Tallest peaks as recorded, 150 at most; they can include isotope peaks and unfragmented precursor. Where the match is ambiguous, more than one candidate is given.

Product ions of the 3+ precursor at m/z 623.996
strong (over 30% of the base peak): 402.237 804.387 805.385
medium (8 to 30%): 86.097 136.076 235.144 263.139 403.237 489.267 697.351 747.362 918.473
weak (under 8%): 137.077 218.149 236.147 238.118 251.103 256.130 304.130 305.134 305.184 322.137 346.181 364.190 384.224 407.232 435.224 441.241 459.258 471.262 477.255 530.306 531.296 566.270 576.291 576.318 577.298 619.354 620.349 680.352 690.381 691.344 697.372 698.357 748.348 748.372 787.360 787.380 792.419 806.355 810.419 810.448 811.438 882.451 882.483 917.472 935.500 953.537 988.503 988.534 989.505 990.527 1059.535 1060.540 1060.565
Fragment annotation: 811.438 y_9, 882.483 y_10 +A, 477.255 y_11^2 +A, 917.472 b_9, 988.503 b_10 +A, 1059.535 b_11 +A, 935.500 y_11-H2O, 691.344 b_16-NH3^2, 86.097 L/I immonium, 1060.540 b_11 iso1
First choice: NSFRRGAGAAAGAGPGSLPR
Confidence in the match: about even
Measured neutral mass: 1868.966 Da

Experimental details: The material is from Homo sapiens. Recorded for this sample: strain: induced pluripotent stem cell line 606A1, passage 46; material: cell lysate. The proteins were cleaved with trypsin. The peptides were measured on TripleTOF 5600.